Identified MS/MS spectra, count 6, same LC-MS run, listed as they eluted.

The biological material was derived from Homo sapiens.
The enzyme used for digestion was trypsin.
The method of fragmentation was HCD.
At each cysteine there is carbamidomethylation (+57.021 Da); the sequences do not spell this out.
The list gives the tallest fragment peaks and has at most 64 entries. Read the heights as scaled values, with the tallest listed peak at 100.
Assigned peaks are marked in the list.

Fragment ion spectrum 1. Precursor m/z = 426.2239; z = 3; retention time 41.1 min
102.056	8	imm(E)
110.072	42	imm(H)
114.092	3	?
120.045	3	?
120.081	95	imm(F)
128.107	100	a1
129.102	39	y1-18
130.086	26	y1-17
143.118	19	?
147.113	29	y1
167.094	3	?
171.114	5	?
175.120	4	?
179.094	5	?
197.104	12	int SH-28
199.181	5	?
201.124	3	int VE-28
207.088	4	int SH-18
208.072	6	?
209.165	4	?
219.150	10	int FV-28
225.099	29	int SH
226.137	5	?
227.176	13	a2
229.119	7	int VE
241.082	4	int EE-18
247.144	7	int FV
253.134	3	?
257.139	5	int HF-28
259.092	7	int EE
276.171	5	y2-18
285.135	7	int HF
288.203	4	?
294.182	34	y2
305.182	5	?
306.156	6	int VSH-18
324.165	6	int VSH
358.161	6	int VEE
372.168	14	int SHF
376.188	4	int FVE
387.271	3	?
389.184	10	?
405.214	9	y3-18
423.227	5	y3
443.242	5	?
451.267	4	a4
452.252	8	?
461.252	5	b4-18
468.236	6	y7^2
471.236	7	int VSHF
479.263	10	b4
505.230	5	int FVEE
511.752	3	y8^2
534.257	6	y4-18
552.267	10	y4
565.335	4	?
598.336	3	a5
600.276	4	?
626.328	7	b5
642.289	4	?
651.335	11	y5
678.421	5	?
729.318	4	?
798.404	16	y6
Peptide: (ac)-LVSHFVEEFK
Match confidence: 99%

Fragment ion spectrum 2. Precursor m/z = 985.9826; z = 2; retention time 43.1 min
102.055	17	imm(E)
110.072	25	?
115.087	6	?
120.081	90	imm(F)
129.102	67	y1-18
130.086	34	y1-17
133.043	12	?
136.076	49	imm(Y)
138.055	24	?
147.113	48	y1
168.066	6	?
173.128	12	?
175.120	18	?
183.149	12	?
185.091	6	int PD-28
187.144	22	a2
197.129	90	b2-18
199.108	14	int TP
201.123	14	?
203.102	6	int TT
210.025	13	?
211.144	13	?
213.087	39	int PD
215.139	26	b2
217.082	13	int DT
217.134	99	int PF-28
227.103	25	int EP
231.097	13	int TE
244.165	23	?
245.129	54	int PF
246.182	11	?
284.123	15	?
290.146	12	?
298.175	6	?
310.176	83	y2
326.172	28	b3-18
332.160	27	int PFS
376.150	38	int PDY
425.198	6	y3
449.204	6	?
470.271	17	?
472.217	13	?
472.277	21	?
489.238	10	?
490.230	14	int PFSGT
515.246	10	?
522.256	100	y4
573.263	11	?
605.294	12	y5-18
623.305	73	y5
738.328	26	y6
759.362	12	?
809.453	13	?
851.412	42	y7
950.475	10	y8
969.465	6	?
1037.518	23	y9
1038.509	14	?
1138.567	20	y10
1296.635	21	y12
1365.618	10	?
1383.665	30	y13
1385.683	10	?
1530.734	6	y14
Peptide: ITEPFSGTTSVLDTPDYK
Match confidence: 99%

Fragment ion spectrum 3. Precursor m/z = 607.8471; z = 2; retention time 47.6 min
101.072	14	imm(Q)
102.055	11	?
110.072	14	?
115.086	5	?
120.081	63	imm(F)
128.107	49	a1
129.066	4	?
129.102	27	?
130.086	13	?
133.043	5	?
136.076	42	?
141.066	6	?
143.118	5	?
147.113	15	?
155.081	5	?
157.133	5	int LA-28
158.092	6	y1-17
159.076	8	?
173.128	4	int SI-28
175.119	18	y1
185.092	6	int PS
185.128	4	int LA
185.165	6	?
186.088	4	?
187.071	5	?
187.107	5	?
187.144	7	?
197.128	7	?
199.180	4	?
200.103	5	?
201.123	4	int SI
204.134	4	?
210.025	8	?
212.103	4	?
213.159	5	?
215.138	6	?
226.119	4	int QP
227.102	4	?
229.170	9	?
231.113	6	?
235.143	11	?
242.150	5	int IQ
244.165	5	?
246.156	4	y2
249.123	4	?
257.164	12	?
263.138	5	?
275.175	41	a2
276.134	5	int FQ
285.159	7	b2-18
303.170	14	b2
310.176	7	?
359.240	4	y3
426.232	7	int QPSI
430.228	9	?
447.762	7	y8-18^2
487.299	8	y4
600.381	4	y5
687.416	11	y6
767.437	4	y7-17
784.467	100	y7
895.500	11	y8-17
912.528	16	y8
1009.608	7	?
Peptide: (ac)-LFQPSIQLAR
Match confidence: 99%

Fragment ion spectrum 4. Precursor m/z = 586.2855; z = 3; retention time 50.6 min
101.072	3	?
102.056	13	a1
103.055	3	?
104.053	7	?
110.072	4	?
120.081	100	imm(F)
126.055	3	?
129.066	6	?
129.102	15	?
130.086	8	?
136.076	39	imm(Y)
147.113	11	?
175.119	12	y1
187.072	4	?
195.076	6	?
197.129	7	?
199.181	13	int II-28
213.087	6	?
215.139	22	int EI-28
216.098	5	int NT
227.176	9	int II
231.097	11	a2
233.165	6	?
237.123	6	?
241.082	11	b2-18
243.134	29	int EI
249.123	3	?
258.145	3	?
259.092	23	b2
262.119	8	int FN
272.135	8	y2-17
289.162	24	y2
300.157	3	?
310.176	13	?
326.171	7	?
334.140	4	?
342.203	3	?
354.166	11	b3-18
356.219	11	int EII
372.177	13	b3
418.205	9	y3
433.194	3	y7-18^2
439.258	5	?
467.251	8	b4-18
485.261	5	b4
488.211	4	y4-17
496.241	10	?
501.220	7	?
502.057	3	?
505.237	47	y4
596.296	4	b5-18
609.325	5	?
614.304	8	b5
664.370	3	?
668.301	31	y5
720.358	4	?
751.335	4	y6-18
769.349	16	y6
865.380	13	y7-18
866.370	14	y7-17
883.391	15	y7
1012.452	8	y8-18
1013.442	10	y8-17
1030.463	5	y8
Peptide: EEIIEIFNTYSENR
Match confidence: 99%

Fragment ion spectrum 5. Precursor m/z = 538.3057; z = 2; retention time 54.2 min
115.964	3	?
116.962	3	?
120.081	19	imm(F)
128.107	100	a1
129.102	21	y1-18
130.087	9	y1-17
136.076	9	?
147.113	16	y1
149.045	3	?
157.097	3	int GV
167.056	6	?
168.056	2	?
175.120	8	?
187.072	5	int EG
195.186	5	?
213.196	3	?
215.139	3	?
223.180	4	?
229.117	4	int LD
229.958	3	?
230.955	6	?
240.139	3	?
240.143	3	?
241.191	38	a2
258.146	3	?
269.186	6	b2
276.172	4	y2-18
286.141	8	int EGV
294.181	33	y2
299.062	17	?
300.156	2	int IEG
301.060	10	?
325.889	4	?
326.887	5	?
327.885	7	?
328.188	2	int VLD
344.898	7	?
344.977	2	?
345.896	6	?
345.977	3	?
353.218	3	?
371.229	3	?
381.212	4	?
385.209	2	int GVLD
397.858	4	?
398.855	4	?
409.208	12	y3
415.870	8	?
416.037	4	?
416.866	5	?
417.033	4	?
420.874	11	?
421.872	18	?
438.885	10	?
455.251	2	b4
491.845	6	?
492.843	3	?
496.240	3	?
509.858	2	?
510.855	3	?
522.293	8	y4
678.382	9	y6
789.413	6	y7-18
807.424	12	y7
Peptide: (ac)-LIEGVLDFK
Match confidence: 99%

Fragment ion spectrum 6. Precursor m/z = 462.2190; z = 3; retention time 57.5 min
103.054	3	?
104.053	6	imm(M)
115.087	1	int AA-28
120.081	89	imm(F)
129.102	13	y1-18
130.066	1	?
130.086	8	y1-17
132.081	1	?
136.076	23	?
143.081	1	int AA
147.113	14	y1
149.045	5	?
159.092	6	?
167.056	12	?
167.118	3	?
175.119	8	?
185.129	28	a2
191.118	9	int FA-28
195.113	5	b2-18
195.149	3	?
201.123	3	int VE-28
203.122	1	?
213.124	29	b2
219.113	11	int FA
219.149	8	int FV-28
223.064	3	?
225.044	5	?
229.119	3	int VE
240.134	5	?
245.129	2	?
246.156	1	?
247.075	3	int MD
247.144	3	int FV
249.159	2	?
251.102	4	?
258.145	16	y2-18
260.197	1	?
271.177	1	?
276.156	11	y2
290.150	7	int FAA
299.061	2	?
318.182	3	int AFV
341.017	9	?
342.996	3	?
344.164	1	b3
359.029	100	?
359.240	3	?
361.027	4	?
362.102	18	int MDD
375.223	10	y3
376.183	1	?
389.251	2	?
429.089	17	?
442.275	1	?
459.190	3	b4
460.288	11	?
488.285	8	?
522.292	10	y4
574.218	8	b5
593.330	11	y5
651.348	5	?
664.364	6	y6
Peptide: (ac)-AVMDDFAAFVEK
Match confidence: 99%